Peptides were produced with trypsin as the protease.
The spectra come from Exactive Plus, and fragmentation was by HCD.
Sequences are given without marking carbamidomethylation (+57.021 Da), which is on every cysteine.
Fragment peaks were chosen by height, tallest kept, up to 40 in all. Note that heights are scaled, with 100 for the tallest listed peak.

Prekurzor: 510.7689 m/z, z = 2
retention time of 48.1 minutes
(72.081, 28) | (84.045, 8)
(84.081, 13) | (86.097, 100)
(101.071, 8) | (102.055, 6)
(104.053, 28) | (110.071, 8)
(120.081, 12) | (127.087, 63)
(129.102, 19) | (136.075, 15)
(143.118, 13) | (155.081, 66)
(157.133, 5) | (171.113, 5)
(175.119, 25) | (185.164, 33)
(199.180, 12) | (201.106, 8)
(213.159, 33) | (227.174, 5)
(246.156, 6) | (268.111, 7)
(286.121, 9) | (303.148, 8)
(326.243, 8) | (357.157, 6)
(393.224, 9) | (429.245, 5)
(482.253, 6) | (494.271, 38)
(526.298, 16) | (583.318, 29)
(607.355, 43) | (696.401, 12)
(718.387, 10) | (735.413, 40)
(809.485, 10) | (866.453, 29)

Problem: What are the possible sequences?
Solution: GPMQLTFAR - high, 99%

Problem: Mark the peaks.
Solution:
86.097: imm(L/I)
155.081: b2
127.087: a2
607.355: y5
735.413: y6
494.271: y4
866.453: y7
104.053: imm(M)
175.119: y1
120.081: imm(F)
718.387: y6-NH3
393.224: y3
286.121: b3
84.045: imm(Q-NH3)
101.071: imm(Q)
268.111: b3-H2O
482.253: y8^2
357.157: PMQ internal
246.156: y2
Probable co-eluting peptide: LVLLGPPGAGK/2 at m/z 511.32, with b2 213.159, b3 326.243, y5 429.245, y6 526.298, y7 583.318, y8 696.401, y9 809.485